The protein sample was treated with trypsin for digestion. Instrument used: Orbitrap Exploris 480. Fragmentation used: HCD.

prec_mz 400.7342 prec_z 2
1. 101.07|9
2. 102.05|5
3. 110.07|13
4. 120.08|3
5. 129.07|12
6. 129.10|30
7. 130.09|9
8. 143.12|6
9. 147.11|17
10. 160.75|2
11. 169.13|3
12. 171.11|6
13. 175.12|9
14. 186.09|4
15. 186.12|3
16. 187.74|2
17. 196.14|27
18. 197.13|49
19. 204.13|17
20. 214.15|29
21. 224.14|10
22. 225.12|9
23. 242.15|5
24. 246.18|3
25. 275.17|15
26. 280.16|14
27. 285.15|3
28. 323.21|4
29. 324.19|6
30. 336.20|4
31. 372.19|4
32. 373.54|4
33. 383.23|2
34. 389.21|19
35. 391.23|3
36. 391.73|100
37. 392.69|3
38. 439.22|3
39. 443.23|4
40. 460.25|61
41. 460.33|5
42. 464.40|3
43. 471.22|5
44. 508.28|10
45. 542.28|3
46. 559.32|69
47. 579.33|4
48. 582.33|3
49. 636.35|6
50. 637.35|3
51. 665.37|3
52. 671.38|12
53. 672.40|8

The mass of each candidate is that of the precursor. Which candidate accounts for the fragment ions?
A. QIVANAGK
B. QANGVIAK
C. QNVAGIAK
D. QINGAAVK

QIVANAGK, labeled A. b and y ions matched in the spectrum: 9 for A, 2 for B, 2 for C and 6 for D.

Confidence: secure, 99%
Explained peaks:
m/z 391.73: precursor-H2O²⁺
m/z 559.32: y6
m/z 460.25: y5
m/z 129.10: y1-H2O
m/z 214.15: a2
m/z 389.21: y4
m/z 204.13: y2
m/z 147.11: y1
m/z 275.17: y3
m/z 280.16: y6²⁺
m/z 129.07: int(AG)
m/z 508.28: b5-H2O
m/z 224.14: b2-H2O
m/z 101.07: a1
m/z 130.09: y1-NH3
m/z 225.12: b2-NH3
m/z 672.40: y7
m/z 143.12: int(VA-CO)
m/z 324.19: b3-NH3
m/z 636.35: b7-H2O
m/z 171.11: int(VA)
m/z 242.15: b2
m/z 323.21: b3-H2O
m/z 186.09: int(AN)
m/z 443.23: y5-NH3
m/z 372.19: y4-NH3
m/z 579.33: b6-H2O
m/z 186.12: y2-H2O
m/z 285.15: int(VAN)